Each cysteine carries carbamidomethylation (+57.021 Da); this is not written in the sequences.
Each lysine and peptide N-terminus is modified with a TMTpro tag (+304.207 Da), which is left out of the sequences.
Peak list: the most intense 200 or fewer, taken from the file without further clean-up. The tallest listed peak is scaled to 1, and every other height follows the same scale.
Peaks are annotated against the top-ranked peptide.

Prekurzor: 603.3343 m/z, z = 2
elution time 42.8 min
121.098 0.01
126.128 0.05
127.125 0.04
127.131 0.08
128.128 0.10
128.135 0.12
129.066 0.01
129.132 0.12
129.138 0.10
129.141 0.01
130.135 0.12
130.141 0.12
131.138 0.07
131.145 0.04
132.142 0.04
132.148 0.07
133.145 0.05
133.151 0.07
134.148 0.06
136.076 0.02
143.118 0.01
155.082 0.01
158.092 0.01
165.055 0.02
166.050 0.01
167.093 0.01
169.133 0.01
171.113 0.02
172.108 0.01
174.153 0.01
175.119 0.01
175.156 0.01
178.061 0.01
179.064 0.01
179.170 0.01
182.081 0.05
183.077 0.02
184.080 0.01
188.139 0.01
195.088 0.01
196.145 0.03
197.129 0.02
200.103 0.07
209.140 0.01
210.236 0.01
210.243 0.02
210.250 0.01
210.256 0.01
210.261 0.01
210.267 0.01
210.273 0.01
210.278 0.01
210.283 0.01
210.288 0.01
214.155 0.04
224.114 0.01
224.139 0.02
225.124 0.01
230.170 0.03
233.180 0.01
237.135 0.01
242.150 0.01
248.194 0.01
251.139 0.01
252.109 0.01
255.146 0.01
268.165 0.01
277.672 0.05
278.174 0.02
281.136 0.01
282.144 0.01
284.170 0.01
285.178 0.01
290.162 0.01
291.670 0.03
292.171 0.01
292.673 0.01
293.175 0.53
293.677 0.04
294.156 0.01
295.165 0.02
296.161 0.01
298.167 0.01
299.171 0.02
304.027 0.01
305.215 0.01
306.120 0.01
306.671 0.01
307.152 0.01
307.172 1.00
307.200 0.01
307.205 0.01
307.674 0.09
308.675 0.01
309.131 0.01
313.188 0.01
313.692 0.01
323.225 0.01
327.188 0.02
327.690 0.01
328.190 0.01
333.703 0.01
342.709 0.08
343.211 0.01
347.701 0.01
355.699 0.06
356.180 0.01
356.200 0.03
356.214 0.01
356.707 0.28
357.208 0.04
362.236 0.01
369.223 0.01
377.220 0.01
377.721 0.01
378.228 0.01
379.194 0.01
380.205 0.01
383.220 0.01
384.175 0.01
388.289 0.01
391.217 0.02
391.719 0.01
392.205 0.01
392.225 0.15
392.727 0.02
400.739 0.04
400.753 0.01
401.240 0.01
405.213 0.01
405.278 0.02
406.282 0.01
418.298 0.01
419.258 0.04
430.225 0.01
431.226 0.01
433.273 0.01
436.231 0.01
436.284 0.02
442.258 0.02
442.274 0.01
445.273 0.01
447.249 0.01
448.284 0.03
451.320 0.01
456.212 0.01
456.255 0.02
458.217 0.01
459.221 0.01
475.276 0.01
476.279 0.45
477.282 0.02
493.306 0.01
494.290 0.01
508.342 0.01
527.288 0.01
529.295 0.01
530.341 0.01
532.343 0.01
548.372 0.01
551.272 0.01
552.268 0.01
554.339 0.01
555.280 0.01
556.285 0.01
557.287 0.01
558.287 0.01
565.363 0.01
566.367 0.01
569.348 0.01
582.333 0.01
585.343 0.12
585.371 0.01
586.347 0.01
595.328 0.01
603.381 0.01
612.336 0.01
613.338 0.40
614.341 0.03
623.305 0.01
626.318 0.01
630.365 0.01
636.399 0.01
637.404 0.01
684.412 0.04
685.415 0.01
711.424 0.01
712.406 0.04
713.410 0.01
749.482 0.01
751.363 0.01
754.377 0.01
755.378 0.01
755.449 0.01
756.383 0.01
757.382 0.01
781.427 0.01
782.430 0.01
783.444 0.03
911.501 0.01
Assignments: reporter 126.128; reporter 127.125; reporter 127.131; reporter 128.128; reporter 128.135; reporter 129.132; reporter 129.138; reporter 129.141; reporter 130.135; reporter 130.141; reporter 131.138; reporter 131.145; reporter 132.142; reporter 132.148; reporter 133.145; reporter 133.151; reporter 134.148; imm Y 136.076; int. VA-CO 143.118; int. GH-CO 167.093; int. VA 171.113; int. AQ-CO 172.108; y1 182.081; int. GH 195.088; int. AQ 200.103; int. HV-CO 209.140; int. QI-CO 214.155; int. HV 237.135; int. QI 242.150; int. GGH 252.109; int. GHV 294.156; y2 295.165; b4-H2O++ 298.167; int. VAQ 299.171; cleaved tag 305.215; b4++ 307.172; b4++ iso1 307.674; int. AQI 313.188; b5-H2O++ 347.701; b5++ 356.707; b5++ iso1 357.208; b1 362.236; b6-H2O++ 383.220; b6++ 392.225; b6++ iso1 392.727; y3-H2O 405.213; b2 419.258; int. HVAQ 436.231; b7-H2O++ 447.249; a3 448.284; b7++ 456.255; b3 476.279; b3 iso1 477.282; a4 585.343; a4 iso1 586.347; b4-H2O 595.328; b4 613.338; b4 iso1 614.341; a5 684.412; a5 iso1 685.415; b5 712.406; b5 iso1 713.410; a6 755.449; b6 783.444; b7 911.501
Interpretation: GGGHVAQIY (confidence 0.99)
Modifications: only the fixed ones
Formula: C48[13C]7H85N13[15N]2O15
Theoretical neutral mass: 1204.6525 Da
Backbone bonds with an ion: 8 of 8
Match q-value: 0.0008
Precursor neutral mass: 1204.654 Da
Residues the ladder does not order: none

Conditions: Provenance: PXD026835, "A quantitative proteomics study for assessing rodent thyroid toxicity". The sample was taken from Rattus norvegicus. Experimental condition: strain: Wistar (RjHan:WI), male; material: liver; fraction: 1. Protease for the digest: trypsin. Mass spectrometer Q Exactive HF, fragmentation HCD.